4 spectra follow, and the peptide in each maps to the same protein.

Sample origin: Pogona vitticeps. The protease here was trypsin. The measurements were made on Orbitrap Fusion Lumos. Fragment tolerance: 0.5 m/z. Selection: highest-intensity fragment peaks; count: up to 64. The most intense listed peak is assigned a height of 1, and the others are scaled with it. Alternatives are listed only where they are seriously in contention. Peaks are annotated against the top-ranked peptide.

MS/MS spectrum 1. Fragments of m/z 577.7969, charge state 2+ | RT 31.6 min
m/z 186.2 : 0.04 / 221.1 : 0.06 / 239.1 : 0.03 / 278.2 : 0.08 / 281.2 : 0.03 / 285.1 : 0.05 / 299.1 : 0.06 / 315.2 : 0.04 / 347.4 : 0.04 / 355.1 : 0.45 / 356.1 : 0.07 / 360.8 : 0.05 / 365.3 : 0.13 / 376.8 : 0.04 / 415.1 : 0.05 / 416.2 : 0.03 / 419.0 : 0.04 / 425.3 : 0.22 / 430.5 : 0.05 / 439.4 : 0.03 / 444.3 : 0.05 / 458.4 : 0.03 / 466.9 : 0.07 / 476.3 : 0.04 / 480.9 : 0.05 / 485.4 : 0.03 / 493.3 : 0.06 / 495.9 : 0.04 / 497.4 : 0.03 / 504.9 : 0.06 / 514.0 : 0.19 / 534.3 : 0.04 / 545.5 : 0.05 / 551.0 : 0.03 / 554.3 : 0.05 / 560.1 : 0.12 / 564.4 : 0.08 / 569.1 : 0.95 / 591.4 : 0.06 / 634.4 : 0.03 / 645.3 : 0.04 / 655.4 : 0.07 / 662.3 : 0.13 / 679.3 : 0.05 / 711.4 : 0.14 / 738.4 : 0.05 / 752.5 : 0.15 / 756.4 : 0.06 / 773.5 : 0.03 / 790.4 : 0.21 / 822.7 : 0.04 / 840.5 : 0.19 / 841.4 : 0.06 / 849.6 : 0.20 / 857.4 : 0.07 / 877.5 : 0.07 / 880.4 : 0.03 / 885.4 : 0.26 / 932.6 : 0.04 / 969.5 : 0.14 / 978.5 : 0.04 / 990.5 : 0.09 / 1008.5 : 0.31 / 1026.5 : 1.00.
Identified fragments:
278.2: y2 +MK
365.3: y3 +S
493.3: y4 +K
564.4: y5 +A
711.4: y6 +F
840.5: y7 +E
969.5: y8 +E
1026.5: y9 +G
514.0: y9++
186.2: b2 +KG
315.2: b3 +E
444.3: b4 +E
591.4: b5 +F
662.3: b6 +A
790.4: b7 +K
877.5: b8 +S
1008.5: b9 +M
645.3: b6-NH3
990.5: b9-H2O
849.6: a8
569.1: p-H2O++
841.4: y7 13C
Leading candidate: KGEEFAKSMK [99%]

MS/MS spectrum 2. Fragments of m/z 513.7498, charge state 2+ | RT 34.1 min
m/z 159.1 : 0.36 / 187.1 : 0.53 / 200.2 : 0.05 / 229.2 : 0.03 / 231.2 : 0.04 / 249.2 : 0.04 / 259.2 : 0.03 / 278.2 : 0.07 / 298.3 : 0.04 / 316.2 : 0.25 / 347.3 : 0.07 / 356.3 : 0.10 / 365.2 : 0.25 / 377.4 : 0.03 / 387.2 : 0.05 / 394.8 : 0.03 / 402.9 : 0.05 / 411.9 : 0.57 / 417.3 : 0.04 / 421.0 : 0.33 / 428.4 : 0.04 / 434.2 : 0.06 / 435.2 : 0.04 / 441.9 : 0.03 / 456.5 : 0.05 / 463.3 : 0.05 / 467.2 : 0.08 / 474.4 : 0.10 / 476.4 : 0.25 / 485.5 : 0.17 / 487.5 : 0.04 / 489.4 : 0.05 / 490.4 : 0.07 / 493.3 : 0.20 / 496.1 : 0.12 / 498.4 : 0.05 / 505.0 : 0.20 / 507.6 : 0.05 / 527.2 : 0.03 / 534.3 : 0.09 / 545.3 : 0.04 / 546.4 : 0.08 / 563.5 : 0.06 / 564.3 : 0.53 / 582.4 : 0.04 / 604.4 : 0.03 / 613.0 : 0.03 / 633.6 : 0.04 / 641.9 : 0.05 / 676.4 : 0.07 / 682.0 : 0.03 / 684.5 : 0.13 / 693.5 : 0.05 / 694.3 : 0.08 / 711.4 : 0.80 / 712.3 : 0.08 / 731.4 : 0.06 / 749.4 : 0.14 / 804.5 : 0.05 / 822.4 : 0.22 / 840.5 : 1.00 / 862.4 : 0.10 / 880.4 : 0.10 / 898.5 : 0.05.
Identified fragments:
278.2: y2 +MK
365.2: y3 +S
493.3: y4 +K
564.3: y5 +A
711.4: y6 +F
356.3: y6++
840.5: y7 +E
421.0: y7++
485.5: y8++ +E
187.1: b2 +GE
316.2: b3 +E
463.3: b4 +F
534.3: b5 +A
749.4: b7 +KS
880.4: b8 +M
546.4: y5-H2O
693.5: y6-H2O
694.3: y6-NH3
822.4: y7-H2O
411.9: y7-H2O++
298.3: b3-H2O
731.4: b7-H2O
862.4: b8-H2O
159.1: a2
476.4: y8-H2O++ or y4-NH3
505.0: p-H2O++
712.3: y6 13C
Leading candidate: GEEFAKSMK [99%]

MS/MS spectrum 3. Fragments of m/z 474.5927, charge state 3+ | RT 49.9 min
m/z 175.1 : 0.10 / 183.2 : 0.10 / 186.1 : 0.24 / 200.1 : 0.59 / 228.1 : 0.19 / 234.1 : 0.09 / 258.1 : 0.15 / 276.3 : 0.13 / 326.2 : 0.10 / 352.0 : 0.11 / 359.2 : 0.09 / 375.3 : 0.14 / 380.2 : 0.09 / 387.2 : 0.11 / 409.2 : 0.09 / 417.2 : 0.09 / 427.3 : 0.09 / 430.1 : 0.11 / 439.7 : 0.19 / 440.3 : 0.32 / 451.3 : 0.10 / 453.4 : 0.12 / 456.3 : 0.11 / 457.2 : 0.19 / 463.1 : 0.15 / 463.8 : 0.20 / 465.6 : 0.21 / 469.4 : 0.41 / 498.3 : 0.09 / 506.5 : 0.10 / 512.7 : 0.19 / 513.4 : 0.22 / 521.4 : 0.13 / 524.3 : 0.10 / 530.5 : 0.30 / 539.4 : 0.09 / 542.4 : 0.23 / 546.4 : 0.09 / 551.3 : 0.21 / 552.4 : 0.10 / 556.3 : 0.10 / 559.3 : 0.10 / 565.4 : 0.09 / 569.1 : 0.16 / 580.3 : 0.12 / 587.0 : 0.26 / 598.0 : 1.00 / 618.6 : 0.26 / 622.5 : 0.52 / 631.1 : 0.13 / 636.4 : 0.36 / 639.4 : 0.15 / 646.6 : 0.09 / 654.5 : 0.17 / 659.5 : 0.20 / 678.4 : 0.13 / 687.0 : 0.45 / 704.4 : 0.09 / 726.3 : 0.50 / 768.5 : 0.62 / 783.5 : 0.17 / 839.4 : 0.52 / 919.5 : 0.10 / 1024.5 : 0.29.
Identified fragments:
276.3: y2 +EK
639.4: y5 +SFE
726.3: y6 +S
839.4: y7 +I
1024.5: y9 +GK
512.7: y9++
598.0: y11++ +GI
654.5: y12++ +L
228.1: b2 +NL
783.5: b8
258.1: y2-H2O
387.2: y3-H2O
200.1: a2
380.2: b4-H2O or y10+++
Leading candidate: NLGIGKISSFEEK [99%]

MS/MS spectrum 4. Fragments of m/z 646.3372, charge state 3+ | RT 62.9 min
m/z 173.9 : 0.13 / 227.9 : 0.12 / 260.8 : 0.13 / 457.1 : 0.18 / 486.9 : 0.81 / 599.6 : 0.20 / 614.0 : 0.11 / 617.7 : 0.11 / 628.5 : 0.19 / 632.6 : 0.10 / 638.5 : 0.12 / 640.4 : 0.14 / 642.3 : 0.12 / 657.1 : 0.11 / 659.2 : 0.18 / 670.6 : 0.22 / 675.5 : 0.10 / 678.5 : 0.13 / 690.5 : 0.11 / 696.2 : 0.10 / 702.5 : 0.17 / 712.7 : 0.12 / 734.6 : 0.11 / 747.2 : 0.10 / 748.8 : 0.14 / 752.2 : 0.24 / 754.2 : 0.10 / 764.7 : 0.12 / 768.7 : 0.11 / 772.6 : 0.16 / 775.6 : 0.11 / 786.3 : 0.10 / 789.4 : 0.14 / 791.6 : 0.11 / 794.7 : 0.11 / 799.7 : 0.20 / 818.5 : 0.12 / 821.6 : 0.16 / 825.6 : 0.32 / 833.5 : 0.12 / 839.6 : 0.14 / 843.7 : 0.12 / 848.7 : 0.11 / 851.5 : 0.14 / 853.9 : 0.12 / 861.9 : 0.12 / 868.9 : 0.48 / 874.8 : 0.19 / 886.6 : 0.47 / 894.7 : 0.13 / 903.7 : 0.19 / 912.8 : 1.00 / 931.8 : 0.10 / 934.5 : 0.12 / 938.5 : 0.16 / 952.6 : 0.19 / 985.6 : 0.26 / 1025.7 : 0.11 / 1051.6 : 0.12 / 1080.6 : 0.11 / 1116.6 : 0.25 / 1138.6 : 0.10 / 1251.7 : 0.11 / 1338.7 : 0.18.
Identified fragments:
599.6: y5
670.6: y6 +A
799.7: y7 +E
886.6: y8 +S
985.6: y9 +V
1116.6: y10 +M
752.2: y13++ +EEK
825.6: y14++ +F
868.9: y15++ +S
912.8: y16++ +S
821.6: b7
952.6: b8 +M
1051.6: b9 +V
1138.6: b10 +S
1338.7: b12 +EA
839.6: b15++ +IPE
675.5: b6-H2O
934.5: b8-H2O
Leading candidate: ISSFEEKMVSEAIPELK [99%]

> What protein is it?
Malate dehydrogenase (MDH2, A0ABM5EMH6).

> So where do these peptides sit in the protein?
NLGIGKISSFEEK (302-314), ISSFEEKMVSEAIPELK (308-324), KGEEFAKSMK (329-338), GEEFAKSMK (330-338).

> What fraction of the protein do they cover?
33 of the 338 residues, or 10%.